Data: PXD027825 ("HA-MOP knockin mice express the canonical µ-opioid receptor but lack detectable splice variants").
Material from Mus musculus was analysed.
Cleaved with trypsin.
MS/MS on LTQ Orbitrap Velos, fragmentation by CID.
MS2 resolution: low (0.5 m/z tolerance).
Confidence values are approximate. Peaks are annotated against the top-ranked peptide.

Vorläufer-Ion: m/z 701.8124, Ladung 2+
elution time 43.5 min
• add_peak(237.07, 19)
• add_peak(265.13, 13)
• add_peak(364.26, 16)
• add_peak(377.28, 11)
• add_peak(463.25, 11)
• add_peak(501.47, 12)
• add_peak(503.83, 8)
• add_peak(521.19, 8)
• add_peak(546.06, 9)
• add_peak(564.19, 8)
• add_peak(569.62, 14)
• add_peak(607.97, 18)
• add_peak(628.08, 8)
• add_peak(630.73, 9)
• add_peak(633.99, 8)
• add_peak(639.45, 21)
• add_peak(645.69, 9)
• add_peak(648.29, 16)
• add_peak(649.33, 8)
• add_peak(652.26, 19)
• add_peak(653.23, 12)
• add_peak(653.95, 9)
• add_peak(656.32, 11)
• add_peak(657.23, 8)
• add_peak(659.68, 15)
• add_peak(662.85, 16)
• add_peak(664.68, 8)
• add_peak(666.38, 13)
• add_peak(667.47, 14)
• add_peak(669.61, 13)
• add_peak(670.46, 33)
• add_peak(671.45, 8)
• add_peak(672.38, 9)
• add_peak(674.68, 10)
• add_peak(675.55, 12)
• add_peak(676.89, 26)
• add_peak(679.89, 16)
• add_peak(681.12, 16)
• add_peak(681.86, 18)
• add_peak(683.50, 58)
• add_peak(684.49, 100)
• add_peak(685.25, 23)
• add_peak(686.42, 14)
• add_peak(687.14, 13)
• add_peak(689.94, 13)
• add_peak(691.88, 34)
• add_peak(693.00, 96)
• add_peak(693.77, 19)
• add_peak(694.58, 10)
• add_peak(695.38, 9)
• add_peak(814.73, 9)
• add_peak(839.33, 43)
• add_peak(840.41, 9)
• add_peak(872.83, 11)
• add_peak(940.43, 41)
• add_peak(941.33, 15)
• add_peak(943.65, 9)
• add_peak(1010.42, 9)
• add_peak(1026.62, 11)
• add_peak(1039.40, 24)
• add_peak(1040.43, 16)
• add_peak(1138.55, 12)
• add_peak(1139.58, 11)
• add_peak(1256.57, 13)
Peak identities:
377.28 → y3 +N(+0.98)DK
521.19 → y5 +GS
839.33 → y8 +GNM(+15.99)
940.43 → y9 +T
1039.40 → y10 +V
1138.55 → y11 +V
265.13 → b2 +TY
364.26 → b3 +V
463.25 → b4 +V
564.19 → b5 +T
1026.62 → b10
1256.57 → b12 +N(+0.98)D
237.07 → a2
693.00 → parent-H2O++
840.41 → y8 isotope
941.33 → y9 isotope
1040.43 → y10 isotope
1139.58 → y11 isotope
Peptide call: TYVVTGNM(+15.99)GSN(+0.98)DK, probability 65%; alternatively TYVVTGN(+0.98)M(+15.99)GSNDK, probability 30%
The peaks do not settle the modification site.
From protein: Desmoglein-1 (DSG1, Q02413)
Location: 391-403
Taxon: Homo sapiens
Precursor neutral mass: 1401.610 Da